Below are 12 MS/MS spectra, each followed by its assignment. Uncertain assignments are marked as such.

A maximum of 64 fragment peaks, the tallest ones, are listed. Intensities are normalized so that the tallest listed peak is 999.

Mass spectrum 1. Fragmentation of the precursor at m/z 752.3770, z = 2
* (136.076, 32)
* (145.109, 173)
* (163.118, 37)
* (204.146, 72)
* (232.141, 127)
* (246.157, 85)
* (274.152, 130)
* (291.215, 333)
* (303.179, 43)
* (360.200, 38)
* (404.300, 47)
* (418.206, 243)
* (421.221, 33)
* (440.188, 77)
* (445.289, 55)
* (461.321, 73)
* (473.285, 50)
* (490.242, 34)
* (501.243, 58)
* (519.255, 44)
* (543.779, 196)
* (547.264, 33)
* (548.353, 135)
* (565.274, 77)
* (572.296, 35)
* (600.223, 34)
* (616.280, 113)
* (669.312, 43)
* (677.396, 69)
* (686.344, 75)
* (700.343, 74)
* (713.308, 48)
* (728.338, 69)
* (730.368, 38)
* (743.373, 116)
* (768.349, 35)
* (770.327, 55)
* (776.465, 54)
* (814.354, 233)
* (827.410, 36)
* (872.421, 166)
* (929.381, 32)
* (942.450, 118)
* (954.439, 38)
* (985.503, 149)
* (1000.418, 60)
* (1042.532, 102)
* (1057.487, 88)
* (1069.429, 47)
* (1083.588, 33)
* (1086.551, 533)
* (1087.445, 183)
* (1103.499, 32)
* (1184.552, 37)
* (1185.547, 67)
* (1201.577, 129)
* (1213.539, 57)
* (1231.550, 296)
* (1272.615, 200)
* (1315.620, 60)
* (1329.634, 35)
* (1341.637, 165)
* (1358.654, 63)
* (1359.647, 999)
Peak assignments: nothing assigned
Candidate: unidentified

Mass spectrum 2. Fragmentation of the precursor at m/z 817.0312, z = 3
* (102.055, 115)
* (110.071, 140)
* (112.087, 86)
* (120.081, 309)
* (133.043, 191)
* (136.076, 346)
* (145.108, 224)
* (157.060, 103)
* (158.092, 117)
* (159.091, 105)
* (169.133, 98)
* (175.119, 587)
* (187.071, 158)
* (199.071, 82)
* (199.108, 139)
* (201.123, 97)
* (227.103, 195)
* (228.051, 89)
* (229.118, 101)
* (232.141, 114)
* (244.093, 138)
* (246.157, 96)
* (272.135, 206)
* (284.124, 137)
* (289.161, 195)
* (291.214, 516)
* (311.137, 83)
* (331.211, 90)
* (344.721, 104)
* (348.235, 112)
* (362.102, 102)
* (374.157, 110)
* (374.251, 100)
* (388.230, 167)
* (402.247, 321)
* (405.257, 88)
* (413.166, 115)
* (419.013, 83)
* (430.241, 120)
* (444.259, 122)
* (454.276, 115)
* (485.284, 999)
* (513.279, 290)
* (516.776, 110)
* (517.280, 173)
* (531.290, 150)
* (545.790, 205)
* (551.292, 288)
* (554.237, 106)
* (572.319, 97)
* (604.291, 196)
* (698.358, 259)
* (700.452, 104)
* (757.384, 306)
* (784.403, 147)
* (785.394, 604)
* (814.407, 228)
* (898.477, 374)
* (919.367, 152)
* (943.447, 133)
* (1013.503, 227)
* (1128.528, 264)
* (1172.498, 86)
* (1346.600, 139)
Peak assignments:
* 102.055 = immonium E
* 112.087 = immonium R-NH3
* 120.081 = immonium F
* 133.043 = immonium C(cam)
* 136.076 = immonium Y
* 145.108 = tag ion
* 158.092 = y1-NH3
* 175.119 = y1
* 187.071 = internal-EG
* 199.108 = internal-T[+27.9949]P-CO
* 201.123 = internal-LS
* 227.103 = internal-T[+27.9949]P
* 229.118 = internal-DL
* 232.141 = b1
* 272.135 = y2-NH3
* 284.124 = internal-PEG
* 289.161 = y2
* 311.137 = internal-FY
* 331.211 = b2
* 362.102 = internal-MDD
* 374.251 = a3
* 388.230 = y3
* 402.247 = b3
* 413.166 = internal-T[+27.9949]PEG
* 513.279 = b4-H2O
* 531.290 = b4
* 551.292 = y4
* 698.358 = y5
* 757.384 = b6
* 785.394 = y6
* 814.407 = b7
* 898.477 = y7
* 943.447 = b8
* 1013.503 = y8
* 1128.528 = y9
* 1172.498 = b10-H2O
* 1346.600 = y11
Candidate: [+144.1021]-SVAT[+27.9949]PEGEC[+57.0215]SMDDLSFYVNR
Assignment confidence: 85%

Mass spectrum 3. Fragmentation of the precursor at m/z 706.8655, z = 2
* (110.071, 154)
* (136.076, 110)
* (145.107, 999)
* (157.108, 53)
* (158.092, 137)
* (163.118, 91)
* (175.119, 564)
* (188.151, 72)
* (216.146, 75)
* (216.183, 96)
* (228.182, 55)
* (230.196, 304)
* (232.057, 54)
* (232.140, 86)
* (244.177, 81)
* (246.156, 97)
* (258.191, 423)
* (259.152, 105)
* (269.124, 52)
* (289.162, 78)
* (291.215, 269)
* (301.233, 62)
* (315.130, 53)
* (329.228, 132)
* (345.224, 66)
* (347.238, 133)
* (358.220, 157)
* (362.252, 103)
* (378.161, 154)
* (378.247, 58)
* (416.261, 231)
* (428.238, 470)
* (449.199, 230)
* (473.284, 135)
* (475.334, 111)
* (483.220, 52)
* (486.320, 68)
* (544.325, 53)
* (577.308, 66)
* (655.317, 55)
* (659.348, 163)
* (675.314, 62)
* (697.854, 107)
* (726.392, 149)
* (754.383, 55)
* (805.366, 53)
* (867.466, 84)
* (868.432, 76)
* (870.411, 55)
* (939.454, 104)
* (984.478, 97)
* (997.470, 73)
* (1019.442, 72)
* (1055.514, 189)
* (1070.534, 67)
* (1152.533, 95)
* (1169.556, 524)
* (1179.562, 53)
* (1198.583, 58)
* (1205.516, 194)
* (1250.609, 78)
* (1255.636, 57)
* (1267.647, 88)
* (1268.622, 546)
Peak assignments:
* 157.108 = y1-H2O
* 158.092 = y1-NH3
* 175.119 = y1
* 216.183 = a1
* 232.140 = y2
* 244.177 = b1
* 315.130 = internal-GGEA
* 345.224 = y3
* 358.220 = b2
* 416.261 = y4
* 655.317 = b5
* 659.348 = y7
* 697.854 = parent-H2O++
* 726.392 = a6
* 754.383 = b6
* 868.432 = b8
* 984.478 = y10
* 997.470 = b9
* 1055.514 = y11
* 1152.533 = y12-NH3
* 1169.556 = y12
Candidate: [+144.1021]-VNAD[-18.0106]EVGGEALGR
Assignment confidence: 65%
Other candidates: [+144.1021]-VNADE[-18.0106]VGGEALGR (25%)

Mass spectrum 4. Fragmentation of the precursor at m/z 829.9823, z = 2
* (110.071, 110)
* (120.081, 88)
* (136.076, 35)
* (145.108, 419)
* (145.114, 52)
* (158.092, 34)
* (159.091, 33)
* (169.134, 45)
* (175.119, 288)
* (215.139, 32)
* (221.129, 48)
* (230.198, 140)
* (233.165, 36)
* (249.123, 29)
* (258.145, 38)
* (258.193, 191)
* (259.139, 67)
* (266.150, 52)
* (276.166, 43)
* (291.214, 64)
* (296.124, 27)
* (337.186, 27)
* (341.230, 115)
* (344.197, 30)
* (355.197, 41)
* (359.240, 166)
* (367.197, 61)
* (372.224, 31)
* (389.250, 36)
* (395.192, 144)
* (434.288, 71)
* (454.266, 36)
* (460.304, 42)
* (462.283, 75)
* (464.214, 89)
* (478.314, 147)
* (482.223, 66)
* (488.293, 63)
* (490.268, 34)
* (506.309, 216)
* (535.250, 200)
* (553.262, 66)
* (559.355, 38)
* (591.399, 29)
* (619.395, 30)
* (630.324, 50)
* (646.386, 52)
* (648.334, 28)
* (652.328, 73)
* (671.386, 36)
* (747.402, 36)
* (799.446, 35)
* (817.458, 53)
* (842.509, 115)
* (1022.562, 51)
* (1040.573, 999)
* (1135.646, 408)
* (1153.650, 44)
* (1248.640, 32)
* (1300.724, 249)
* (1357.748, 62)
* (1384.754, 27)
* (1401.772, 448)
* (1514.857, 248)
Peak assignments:
* 120.081 = immonium F
* 145.108 = tag ion
* 158.092 = y1-NH3
* 175.119 = y1
* 215.139 = internal-IT
* 221.129 = internal-TF-CO
* 230.198 = a1
* 249.123 = internal-TF
* 258.145 = internal-VSA
* 258.193 = b1
* 259.139 = y2-NH3
* 266.150 = internal-S[-18.0106]PV
* 276.166 = y2
* 296.124 = internal-ES[-18.0106]P
* 341.230 = b2-H2O
* 355.197 = internal-PVSA
* 359.240 = b2
* 372.224 = y3-NH3
* 389.250 = y3
* 395.192 = internal-ES[-18.0106]PV
* 454.266 = internal-PVSAV
* 478.314 = a3
* 488.293 = b3-H2O
* 506.309 = b3
* 559.355 = y5
* 591.399 = a4
* 619.395 = b4
* 646.386 = y6
* 799.446 = b6-H2O
* 817.458 = b6
* 842.509 = y8
* 1022.562 = y10-H2O
* 1040.573 = y10
* 1135.646 = y11-H2O
* 1153.650 = y11
* 1300.724 = y12
* 1384.754 = y13-NH3
* 1401.772 = y13
Candidate: [+144.1021]-ITFIES[-18.0106]PVSAVITR
Assignment confidence: 60%
Other candidates: [+144.1021]-ITFIE[-18.0106]SPVSAVITR (30%)

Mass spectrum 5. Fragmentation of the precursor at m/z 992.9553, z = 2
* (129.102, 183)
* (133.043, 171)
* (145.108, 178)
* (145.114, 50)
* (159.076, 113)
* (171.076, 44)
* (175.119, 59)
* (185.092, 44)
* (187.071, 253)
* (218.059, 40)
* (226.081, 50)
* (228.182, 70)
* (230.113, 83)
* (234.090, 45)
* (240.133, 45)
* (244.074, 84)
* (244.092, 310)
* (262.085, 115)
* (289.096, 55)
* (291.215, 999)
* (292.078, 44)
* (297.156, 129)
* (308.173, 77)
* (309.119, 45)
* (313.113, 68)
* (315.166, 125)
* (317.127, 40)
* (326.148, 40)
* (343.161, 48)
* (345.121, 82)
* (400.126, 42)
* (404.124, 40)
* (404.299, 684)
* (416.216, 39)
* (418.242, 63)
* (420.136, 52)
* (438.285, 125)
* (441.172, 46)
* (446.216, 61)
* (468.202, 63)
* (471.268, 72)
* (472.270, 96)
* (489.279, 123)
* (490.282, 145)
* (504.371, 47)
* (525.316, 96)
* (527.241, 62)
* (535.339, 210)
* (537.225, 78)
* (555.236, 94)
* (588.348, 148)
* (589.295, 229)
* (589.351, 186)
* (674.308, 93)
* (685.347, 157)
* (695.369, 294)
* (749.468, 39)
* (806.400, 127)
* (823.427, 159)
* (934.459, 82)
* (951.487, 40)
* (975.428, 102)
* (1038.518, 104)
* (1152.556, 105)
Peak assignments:
* 133.043 = immonium C(cam)
* 145.108 = tag ion
* 159.076 = a2
* 187.071 = b2
* 226.081 = b3-H2O
* 230.113 = internal-TQ
* 234.090 = internal-C[+57.0215]T-CO
* 244.074 = internal-C[+57.0215]T-H2O
* 244.092 = b3
* 262.085 = internal-C[+57.0215]T
* 289.096 = internal-QC[+57.0215]
* 291.215 = y1
* 292.078 = internal-C[+57.0215]M
* 315.166 = a4
* 317.127 = internal-GVC[+57.0215]
* 343.161 = b4
* 404.299 = y2
* 420.136 = internal-QC[+57.0215]M
* 535.339 = y3
* 695.369 = y4
* 806.400 = y5-NH3
* 823.427 = y5
* 934.459 = y6-NH3
* 951.487 = y6
* 1038.518 = y7
* 1152.556 = y8
Candidate: GEGVC[+57.0215]TTQNSQQC[+57.0215]MLK[+144.1021]
Assignment confidence: 99%

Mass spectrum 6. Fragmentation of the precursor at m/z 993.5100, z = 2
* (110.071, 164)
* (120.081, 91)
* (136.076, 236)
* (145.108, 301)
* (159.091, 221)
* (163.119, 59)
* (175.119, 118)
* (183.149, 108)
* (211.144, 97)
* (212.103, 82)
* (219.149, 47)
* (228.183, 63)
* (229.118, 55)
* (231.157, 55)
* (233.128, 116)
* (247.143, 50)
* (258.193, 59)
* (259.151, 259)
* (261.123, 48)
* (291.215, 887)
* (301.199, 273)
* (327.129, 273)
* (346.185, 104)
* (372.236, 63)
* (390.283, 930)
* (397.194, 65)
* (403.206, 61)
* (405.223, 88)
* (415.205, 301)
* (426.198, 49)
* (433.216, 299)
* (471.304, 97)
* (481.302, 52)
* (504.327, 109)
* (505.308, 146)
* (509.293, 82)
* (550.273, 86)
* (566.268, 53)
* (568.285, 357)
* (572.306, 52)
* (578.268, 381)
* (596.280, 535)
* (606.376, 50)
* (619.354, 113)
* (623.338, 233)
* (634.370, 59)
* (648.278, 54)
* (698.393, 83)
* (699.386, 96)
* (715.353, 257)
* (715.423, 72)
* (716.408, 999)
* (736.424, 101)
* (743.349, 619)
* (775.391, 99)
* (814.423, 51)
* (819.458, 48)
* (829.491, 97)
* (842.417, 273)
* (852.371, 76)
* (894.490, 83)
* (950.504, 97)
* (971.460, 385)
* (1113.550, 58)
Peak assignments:
* 120.081 = immonium F
* 136.076 = immonium Y
* 145.108 = tag ion
* 159.091 = immonium W
* 183.149 = internal-IP-CO
* 211.144 = internal-IP
* 212.103 = internal-PN
* 219.149 = internal-FV-CO
* 229.118 = internal-VE
* 231.157 = a1
* 247.143 = internal-FV
* 259.151 = b1
* 291.215 = y1
* 327.129 = internal-PNN[+0.9840]
* 346.185 = b2
* 390.283 = y2
* 405.223 = a3
* 415.205 = b3-H2O
* 426.198 = internal-PNN[+0.9840]V
* 433.216 = b3
* 505.308 = y3
* 568.285 = a4
* 578.268 = b4-H2O
* 596.280 = b4
* 619.354 = y4
* 699.386 = y5-NH3
* 715.353 = a5
* 716.408 = y5
* 743.349 = b5
* 814.423 = a6
* 829.491 = y6
* 842.417 = b6
* 971.460 = b7
Candidate: [+144.1021]-NSSYFVEWIPNN[+0.9840]VK[+144.1021]
Assignment confidence: 90%
Other candidates: [+144.1021]-NSSYFVEWIPN[+0.9840]NVK[+144.1021] (5%)

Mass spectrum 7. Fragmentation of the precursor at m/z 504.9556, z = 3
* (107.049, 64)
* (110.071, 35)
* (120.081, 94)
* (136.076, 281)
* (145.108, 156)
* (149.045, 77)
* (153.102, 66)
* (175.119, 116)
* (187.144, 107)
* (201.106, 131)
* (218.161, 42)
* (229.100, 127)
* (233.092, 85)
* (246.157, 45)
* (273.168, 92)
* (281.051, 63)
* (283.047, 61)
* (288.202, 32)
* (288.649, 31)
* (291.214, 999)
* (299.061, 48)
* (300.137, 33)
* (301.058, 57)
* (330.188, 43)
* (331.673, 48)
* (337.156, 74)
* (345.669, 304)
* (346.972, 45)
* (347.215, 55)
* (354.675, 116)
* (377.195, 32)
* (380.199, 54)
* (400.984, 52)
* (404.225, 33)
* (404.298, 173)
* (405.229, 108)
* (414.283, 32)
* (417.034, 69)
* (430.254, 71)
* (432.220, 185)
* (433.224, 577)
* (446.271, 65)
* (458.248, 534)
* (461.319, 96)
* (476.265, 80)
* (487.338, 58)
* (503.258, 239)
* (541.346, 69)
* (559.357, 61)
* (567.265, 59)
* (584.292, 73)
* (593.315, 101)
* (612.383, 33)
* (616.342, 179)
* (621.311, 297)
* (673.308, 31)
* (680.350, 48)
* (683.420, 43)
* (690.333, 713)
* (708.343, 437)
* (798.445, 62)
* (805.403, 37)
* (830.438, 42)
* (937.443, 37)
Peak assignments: nothing assigned
Candidate: not identified

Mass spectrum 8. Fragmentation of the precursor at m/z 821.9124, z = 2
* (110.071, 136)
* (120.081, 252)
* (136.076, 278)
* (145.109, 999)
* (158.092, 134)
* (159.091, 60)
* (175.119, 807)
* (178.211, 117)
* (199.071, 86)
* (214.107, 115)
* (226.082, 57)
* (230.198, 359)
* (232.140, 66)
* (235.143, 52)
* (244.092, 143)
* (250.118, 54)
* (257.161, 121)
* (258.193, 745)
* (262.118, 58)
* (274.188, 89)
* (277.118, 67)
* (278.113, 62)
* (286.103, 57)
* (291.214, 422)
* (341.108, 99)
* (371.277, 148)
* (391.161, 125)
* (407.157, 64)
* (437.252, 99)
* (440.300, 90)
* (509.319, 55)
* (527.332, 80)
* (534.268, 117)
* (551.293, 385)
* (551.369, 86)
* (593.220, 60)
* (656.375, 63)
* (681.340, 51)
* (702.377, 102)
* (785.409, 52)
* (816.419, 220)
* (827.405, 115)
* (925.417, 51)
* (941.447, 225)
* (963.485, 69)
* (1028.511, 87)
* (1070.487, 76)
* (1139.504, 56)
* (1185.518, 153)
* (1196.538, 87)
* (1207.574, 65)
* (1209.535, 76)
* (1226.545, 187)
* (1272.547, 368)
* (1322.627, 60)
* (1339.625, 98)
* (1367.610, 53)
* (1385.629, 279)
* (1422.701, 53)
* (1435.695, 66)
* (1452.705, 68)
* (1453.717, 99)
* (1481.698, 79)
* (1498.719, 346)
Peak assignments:
* 120.081 = immonium F
* 136.076 = immonium Y
* 145.109 = tag ion
* 158.092 = y1-NH3
* 175.119 = y1
* 226.082 = internal-EN-H2O
* 230.198 = a1
* 244.092 = internal-EN
* 250.118 = internal-NY-CO
* 257.161 = y2-NH3
* 258.193 = b1
* 262.118 = internal-NF
* 274.188 = y2
* 277.118 = internal-FE
* 278.113 = internal-NY
* 371.277 = b2
* 391.161 = internal-ENF
* 407.157 = internal-ENY
* 437.252 = y3
* 440.300 = b3-H2O
* 534.268 = y4-NH3
* 551.293 = y4
* 702.377 = b5
* 816.419 = b6
* 827.405 = y6
* 941.447 = y7
* 963.485 = b7
* 1070.487 = y8
* 1185.518 = y9
* 1272.547 = y10
* 1367.610 = y11-H2O
* 1385.629 = y11
Candidate: [+144.1021]-LISS[+27.9949]ENFENYVR
Assignment confidence: 85%

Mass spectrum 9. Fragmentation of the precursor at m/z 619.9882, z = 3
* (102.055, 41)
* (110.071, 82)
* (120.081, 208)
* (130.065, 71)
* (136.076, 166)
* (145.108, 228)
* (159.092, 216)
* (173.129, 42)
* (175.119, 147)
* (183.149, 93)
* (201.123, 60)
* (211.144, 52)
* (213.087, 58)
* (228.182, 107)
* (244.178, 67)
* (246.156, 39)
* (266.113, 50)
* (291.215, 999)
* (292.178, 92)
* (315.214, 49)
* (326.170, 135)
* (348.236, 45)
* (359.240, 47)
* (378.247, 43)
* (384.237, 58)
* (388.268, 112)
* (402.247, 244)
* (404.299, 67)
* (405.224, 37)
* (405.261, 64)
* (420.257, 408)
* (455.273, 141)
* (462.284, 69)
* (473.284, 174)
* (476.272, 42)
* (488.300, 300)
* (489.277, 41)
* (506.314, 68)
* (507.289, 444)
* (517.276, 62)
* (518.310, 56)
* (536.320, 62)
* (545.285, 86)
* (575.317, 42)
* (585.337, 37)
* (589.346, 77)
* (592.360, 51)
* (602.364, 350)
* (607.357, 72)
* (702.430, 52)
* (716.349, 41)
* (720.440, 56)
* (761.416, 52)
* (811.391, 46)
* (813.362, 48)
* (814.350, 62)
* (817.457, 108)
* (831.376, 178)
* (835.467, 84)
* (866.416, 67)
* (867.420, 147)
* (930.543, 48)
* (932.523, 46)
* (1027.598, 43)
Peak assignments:
* 120.081 = immonium F
* 145.108 = tag ion
* 159.092 = immonium W
* 175.119 = y1
* 244.178 = b1
* 326.170 = internal-DPL
* 405.224 = y3-H2O
* 518.310 = y4-H2O
* 536.320 = y4
* 545.285 = b3
* 589.346 = y5-H2O
* 607.357 = y5
* 702.430 = y6-H2O
* 716.349 = b5
* 720.440 = y6
* 813.362 = b6-H2O
* 814.350 = b6-NH3
* 817.457 = y7
* 831.376 = b6
* 930.543 = y8
* 1027.598 = y9
Candidate: [+144.1021]-VWDNGDPLD[-18.0106]IALFTR
Assignment confidence: 55%
Other candidates: [+144.1021]-VWDNGDPLDIALFT[-18.0106]R (25%)

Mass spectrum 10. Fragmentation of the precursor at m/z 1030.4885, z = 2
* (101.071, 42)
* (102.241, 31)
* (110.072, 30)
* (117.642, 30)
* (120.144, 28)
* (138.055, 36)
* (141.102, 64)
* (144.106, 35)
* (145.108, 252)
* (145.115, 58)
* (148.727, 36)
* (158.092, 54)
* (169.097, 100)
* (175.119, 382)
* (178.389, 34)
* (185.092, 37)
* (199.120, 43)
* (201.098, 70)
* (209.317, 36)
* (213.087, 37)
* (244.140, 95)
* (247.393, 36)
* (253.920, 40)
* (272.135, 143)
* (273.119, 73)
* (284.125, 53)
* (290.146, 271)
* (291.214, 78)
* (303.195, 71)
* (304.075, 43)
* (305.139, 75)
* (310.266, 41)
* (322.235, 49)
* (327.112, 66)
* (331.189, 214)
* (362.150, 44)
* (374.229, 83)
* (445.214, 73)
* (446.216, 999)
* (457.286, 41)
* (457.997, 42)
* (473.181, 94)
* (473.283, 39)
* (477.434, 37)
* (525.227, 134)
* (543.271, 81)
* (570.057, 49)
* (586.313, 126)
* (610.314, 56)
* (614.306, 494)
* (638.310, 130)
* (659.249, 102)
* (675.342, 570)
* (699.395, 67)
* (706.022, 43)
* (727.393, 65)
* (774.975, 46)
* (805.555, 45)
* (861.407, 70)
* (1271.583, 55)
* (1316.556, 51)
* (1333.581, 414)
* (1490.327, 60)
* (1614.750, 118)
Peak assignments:
* 101.071 = immonium Q
* 141.102 = internal-PA-CO
* 145.108 = tag ion
* 158.092 = y1-NH3
* 169.097 = internal-PA
* 175.119 = y1
* 185.092 = internal-PS
* 213.087 = internal-DP
* 272.135 = y2-H2O
* 273.119 = y2-NH3
* 284.125 = internal-DPA
* 290.146 = y2
* 303.195 = a1
* 331.189 = b1
* 446.216 = b2
* 473.181 = internal-PSC[+57.0215]Q
* 543.271 = b3
* 586.313 = a4
* 614.306 = b4
* 659.249 = internal-PSC[+57.0215]QAD
* 675.342 = y6
* 699.395 = a5
* 727.393 = b5
* 861.407 = y8
* 1316.556 = y12-NH3
* 1333.581 = y12
* 1614.750 = y15
Candidate: [+144.1021]-WDPAIPSC[+57.0215]QADSGLQN[+0.9840]R
Assignment confidence: 99%

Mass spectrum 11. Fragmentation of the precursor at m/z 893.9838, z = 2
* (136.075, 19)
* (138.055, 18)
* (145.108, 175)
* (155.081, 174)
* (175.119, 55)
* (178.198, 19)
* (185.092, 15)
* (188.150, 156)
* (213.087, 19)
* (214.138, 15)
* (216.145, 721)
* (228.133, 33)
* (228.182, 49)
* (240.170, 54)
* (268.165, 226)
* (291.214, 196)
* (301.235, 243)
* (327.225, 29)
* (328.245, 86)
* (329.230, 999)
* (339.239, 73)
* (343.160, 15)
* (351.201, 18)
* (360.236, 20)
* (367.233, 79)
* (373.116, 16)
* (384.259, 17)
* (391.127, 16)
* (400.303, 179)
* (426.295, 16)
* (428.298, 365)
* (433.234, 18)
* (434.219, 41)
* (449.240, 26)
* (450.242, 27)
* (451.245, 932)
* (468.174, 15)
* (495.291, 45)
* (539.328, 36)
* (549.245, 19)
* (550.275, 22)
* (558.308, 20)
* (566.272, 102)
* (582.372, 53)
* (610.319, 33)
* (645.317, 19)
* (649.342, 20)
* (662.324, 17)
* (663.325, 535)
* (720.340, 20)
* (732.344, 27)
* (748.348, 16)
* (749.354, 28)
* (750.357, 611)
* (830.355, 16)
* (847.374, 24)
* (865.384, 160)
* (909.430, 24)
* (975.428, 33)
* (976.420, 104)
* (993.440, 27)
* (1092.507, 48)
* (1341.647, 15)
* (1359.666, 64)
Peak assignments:
* 145.108 = tag ion
* 155.081 = internal-PG
* 185.092 = internal-SP
* 188.150 = a1
* 213.087 = internal-PD
* 216.145 = b1
* 228.133 = internal-VQ
* 268.165 = internal-PGI
* 291.214 = y1
* 301.235 = a2
* 329.230 = b2
* 343.160 = internal-VQN[+0.9840]
* 367.233 = internal-IVPG
* 373.116 = internal-PDC[+57.0215]
* 400.303 = a3
* 428.298 = b3
* 433.234 = y2-H2O
* 434.219 = y2-NH3
* 451.245 = y2
* 495.291 = internal-PGIVQ
* 549.245 = y3-NH3
* 566.272 = y3
* 582.372 = b5
* 610.319 = internal-PGIVQN[+0.9840]
* 645.317 = y4-H2O
* 663.325 = y4
* 732.344 = y5-H2O
* 750.357 = y5
* 847.374 = y6-H2O
* 865.384 = y6
* 975.428 = y7-H2O
* 976.420 = y7-NH3
* 993.440 = y7
* 1092.507 = y8
* 1341.647 = y11-H2O
* 1359.666 = y11
Candidate: [+144.1021]-AIVPGIVQN[+0.9840]SPDC[+57.0215]K[+144.1021]
Assignment confidence: 99%

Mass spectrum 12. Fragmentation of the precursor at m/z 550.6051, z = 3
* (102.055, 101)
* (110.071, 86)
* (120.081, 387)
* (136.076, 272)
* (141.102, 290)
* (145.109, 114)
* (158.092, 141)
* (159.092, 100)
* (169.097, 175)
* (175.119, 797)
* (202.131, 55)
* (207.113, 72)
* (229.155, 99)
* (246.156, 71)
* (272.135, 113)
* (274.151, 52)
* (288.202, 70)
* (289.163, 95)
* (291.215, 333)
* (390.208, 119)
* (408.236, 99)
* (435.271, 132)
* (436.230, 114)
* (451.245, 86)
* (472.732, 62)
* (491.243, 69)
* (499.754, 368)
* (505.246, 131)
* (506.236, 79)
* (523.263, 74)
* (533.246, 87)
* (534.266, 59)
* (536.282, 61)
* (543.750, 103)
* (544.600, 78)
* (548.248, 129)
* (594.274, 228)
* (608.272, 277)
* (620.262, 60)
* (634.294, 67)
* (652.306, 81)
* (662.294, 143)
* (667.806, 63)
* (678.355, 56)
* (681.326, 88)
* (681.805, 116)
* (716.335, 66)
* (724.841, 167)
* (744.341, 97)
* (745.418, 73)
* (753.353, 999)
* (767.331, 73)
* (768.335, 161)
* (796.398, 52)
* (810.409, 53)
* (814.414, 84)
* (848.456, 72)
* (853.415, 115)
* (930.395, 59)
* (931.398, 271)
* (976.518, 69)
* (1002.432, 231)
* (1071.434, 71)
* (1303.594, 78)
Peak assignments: nothing assigned
Candidate: no confident match

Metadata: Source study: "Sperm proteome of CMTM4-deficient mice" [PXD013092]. In terms of species, the sample is from Mus musculus. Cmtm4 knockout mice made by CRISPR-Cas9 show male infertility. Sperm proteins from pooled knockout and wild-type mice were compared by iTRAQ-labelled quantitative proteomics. Recorded for this sample: material: sperm; itraq mix: Cmtm4 knockout and wild type. Digestion of the proteins employed trypsin. Spectra from Q Exactive.